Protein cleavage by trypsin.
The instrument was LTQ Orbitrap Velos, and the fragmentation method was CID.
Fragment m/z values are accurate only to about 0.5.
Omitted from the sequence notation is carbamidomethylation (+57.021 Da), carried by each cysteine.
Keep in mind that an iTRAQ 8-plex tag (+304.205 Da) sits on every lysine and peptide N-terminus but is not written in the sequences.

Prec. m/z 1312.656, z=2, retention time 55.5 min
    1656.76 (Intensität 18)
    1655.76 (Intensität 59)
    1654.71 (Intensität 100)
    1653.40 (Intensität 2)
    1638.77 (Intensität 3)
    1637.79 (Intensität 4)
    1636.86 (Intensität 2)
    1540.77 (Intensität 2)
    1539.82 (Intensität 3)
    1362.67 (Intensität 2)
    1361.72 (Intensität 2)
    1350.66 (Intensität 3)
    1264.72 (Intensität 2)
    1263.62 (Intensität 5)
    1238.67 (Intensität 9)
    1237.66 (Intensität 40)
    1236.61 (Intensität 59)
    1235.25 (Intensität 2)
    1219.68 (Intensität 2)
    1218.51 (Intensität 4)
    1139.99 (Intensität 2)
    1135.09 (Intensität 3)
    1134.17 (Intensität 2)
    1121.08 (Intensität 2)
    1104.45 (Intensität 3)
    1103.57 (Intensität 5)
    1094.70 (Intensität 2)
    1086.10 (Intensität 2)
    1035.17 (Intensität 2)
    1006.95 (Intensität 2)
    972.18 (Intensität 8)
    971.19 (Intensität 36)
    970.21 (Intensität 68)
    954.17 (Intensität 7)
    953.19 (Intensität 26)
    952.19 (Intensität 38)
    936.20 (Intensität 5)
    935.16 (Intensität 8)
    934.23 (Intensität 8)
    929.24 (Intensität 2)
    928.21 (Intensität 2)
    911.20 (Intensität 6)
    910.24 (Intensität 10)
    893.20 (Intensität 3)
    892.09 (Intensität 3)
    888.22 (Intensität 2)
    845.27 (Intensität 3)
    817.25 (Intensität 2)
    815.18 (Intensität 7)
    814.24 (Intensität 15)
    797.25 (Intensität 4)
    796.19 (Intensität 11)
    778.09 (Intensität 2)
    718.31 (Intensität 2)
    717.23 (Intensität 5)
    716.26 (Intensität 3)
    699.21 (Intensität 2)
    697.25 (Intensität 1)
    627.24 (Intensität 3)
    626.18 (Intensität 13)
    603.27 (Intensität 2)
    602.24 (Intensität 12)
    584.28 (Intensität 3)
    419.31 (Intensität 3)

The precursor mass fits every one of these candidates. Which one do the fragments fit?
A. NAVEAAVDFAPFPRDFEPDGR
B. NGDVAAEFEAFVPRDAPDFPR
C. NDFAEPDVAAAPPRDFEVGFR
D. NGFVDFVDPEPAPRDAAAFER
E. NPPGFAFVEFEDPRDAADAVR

The answer is NPPGFAFVEFEDPRDAADAVR, option E. Count of matched b and y ions: 7 for A, 4 for B, 8 for C, 4 for D and 15 for E.

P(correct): 99%
Interpreted peaks: 419.31 b1, 584.28 y6-H2O, 602.24 y6, 603.27 y6 13C, 717.23 y7, 718.31 y7 13C, 1103.57 y20^2, 1263.62 b9, 1264.72 b9 13C, 1539.82 b11, 1540.77 b11 13C, 1637.79 b12-NH3, 1638.77 b12-NH3 13C, 1654.71 b12, 1655.76 b12 13C